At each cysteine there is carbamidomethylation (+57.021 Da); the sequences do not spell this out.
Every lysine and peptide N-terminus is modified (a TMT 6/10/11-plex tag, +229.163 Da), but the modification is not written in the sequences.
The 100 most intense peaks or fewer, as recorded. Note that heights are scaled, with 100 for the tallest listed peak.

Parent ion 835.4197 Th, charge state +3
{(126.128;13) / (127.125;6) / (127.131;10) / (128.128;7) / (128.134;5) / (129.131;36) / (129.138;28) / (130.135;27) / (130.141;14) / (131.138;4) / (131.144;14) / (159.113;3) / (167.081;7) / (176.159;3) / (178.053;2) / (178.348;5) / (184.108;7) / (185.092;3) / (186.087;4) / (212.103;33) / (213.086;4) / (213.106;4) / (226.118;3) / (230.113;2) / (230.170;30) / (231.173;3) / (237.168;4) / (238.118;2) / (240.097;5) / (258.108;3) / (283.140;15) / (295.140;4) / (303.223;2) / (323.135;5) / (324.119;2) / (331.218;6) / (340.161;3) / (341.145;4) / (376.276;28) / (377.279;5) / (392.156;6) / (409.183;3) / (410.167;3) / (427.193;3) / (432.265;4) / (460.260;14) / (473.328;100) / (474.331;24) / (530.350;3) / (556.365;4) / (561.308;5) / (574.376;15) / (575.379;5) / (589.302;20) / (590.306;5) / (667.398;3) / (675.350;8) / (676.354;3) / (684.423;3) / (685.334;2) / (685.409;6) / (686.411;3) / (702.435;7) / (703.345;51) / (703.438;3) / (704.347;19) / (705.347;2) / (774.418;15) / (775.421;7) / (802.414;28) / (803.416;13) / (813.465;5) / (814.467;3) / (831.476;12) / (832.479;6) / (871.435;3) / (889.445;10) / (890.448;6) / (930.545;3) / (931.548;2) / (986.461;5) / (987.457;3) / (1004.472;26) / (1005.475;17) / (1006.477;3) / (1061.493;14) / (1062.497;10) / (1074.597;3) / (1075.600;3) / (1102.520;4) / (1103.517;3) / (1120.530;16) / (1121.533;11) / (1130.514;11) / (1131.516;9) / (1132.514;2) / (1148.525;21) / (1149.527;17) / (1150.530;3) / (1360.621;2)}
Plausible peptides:
1. TEENVSDGSPNAGSVEQTPK	firm
Mods: only the fixed ones
Elemental formula: C98[13C]8H172N26[15N]2O41
Mass error: -2.8 ppm
Matched intensity: 93%
Cleavages seen: 16 of 19
Source protein: Cyclin-dependent kinase inhibitor 1B (CDKN1B, P46527)
Protein positions: 170-189
Precursor neutral mass: 2503.237 Da
Assigned peaks: 376.276: y1; 473.328: y2; 237.168: y2++; 574.376: y3; 702.435: y4; 831.476: y5; 930.545: y6; 1074.597: y8; 331.218: b1; 460.260: b2; 589.302: b3; 703.345: b4; 802.414: b5; 889.445: b6; 1004.472: b7; 1061.493: b8; 1148.525: b9; 556.365: y3-H2O; 684.423: y4-H2O; 685.409: y4-NH3; 813.465: y5-H2O; 685.334: b4-H2O; 871.435: b6-H2O; 986.461: b7-H2O; 1130.514: b9-H2O; 303.223: a1; 432.265: a2; 561.308: a3; 675.350: a4; 774.418: a5; 1120.530: a9; 167.081: SP-H2O internal; 184.108: PN-CO internal; 185.092: SP internal; 186.087: NA internal; 212.103: PN internal; 230.113: QT internal; 240.097: EQ-H2O internal; 258.108: EQ internal; 283.140: PNA internal; 340.161: PNAG internal; 427.193: PNAGS internal; 230.170: intact tag; 126.128: reporter; 127.125: reporter; 127.131: reporter; 128.128: reporter; 128.134: reporter; 129.131: reporter; 129.138: reporter; 130.135: reporter; 130.141: reporter; 131.138: reporter; 131.144: reporter; 213.106: PN internal isotope; 231.173: intact tag isotope; 377.279: y1 isotope; 474.331: y2 isotope; 575.379: y3 isotope; 590.306: b3 isotope; 676.354: a4 isotope; 686.411: y4-NH3 isotope; 703.438: y4 isotope; 704.347: b4 isotope; 705.347: b4 2nd isotope; 775.421: a5 isotope; 803.416: b5 isotope; 814.467: y5-H2O isotope; 832.479: y5 isotope; 890.448: b6 isotope; 931.548: y6 isotope; 987.457: b7-H2O isotope; 1005.475: b7 isotope; 1006.477: b7 2nd isotope; 1062.497: b8 isotope; 1075.600: y8 isotope; 1121.533: a9 isotope; 1131.516: b9-H2O isotope; 1132.514: b9-H2O 2nd isotope; 1149.527: b9 isotope; 1150.530: b9 2nd isotope

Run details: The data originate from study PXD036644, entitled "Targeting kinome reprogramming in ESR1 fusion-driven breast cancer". The study covers Homo sapiens and Mus musculus. Recorded for this sample: material: patient-derived xenograft tumor; clinical group: ER-positive breast cancer; fraction: 05. Proteolytic enzyme: trypsin. Data were collected with HCD fragmentation on LTQ Orbitrap.